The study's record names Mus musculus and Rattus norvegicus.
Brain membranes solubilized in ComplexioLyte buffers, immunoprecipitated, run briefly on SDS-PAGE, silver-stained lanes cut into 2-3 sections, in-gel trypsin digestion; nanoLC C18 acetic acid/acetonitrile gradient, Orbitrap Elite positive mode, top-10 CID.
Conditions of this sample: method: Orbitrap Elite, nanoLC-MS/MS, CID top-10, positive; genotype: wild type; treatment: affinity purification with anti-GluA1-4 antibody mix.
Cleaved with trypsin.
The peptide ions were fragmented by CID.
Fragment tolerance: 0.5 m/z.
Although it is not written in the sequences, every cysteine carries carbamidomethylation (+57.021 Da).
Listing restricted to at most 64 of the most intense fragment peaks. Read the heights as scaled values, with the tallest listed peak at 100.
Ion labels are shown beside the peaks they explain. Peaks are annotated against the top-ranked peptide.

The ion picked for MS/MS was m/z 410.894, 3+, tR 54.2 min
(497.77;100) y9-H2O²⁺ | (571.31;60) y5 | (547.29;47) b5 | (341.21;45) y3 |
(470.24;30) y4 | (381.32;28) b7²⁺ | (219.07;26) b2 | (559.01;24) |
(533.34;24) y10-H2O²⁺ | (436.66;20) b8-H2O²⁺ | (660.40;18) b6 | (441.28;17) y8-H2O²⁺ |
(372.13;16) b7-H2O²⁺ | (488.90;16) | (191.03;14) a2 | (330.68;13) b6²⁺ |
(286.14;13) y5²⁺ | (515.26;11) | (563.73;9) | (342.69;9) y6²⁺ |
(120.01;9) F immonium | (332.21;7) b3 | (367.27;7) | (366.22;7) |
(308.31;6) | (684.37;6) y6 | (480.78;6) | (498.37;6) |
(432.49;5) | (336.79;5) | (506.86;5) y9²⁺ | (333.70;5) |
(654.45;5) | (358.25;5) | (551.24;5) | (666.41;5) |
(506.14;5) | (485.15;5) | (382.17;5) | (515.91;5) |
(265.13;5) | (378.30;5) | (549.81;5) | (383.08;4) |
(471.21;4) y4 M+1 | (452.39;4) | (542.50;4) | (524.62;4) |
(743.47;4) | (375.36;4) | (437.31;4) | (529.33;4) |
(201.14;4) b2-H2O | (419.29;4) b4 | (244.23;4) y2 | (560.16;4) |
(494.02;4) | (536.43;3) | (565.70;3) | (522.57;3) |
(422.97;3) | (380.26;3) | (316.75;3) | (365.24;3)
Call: FALSQLTEPPK [99%]
Calculated monoisotopic mass: 1229.6656 Da
Matched intensity: 70%
Cleavages seen: 8 of 10